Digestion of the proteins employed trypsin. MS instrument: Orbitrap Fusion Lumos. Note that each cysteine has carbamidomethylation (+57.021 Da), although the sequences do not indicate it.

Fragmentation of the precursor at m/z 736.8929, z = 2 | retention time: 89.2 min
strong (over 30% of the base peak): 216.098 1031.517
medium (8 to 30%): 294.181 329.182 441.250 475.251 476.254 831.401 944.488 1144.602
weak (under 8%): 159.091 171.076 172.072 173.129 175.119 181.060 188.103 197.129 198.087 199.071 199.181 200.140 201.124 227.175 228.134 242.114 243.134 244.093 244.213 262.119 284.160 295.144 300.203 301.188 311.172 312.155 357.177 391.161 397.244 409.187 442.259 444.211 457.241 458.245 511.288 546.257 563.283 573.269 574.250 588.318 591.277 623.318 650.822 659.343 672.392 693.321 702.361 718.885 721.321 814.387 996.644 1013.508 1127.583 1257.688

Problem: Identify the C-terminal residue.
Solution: Residue: lysine (K).

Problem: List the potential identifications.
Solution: TNILSLENFFFK
Chance of being right: 0.99

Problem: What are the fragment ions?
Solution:
- 173.129: int(LS-CO)
- 188.103: a2
- 198.087: b2-H2O
- 199.071: b2-NH3
- 199.181: int(IL-CO)
- 200.140: int(NI-CO)
- 201.124: int(LS)
- 216.098: b2
- 227.175: int(IL)
- 228.134: int(NI)
- 243.134: int(LE)
- 244.093: int(EN)
- 262.119: int(NF)
- 294.181: y2
- 295.144: int(FF)
- 301.188: a3
- 311.172: b3-H2O
- 312.155: b3-NH3
- 329.182: b3
- 357.177: int(LEN)
- 391.161: int(ENF)
- 409.187: int(NFF)
- 441.250: y3
- 444.211: int(SLEN)
- 511.288: b5-H2O
- 588.318: y4
- 702.361: y5
- 831.401: y6
- 944.488: y7
- 1013.508: y8-H2O
- 1031.517: y8
- 1127.583: y9-NH3
- 1144.602: y9
- 1257.688: y10